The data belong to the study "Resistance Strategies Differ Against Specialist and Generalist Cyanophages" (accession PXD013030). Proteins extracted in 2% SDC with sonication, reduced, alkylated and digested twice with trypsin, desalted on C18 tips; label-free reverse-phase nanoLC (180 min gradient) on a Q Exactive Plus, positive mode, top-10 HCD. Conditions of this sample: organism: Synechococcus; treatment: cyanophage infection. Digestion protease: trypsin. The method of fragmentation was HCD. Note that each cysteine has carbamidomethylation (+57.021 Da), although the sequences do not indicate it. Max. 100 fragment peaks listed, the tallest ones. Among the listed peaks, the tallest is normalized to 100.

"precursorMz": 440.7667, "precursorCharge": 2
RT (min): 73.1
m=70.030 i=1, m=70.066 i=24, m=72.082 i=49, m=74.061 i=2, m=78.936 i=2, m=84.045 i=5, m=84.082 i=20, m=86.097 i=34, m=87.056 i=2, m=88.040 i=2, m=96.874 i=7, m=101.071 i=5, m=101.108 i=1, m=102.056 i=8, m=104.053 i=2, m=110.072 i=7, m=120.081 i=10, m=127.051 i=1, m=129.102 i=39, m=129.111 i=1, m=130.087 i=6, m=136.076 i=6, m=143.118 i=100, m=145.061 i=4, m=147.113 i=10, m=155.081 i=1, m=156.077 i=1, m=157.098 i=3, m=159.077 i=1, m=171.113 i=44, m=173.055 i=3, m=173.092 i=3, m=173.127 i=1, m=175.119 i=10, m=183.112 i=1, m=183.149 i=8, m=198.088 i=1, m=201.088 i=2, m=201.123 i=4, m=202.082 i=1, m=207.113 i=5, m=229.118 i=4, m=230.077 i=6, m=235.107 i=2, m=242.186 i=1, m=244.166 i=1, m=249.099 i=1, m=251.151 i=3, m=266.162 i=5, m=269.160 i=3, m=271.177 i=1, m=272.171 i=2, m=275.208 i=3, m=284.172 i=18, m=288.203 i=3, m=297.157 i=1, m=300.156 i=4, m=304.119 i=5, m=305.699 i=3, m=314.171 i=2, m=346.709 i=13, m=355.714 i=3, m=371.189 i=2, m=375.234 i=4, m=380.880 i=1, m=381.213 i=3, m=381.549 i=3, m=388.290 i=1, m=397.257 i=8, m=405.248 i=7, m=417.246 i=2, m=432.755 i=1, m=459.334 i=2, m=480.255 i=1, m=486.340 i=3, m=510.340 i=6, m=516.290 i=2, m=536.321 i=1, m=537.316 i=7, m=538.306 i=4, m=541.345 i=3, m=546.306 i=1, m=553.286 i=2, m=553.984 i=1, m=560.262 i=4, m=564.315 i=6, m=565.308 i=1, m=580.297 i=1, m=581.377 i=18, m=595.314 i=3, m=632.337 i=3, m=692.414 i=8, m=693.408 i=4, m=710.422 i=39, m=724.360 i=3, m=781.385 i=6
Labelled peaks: 143.118 = a2, 72.082 = imm V, 171.113 = b2, 710.422 = y6, 129.102 = y1-H2O, 86.097 = imm L/I, 84.082 = imm K-NH3, 581.377 = y5, 284.172 = y2, 346.709 = y6-H2O++, 147.113 = y1, 102.056 = imm E, 397.257 = y3, 692.414 = y6-H2O, 405.248 = y7++, 110.072 = imm H, 130.087 = y1-NH3, 510.340 = y4, 84.045 = imm E-H2O, 266.162 = y2-H2O, 300.156 = b3, 229.118 = internal VE, 201.123 = internal VE-CO, 355.714 = y6++, 251.151 = internal LH, 173.092 = internal EA-CO, 201.088 = internal EA, 371.189 = b4, 314.171 = internal EAL, 101.108 = imm K
Sequences that fit: {"AVEALLHK": "99%"}
Chemical formula: C40H69N11O11
Mass error: +1.2 ppm
Explained intensity: 69%
Bonds covered: 7 of 7
Order not fixed by the main ion series: none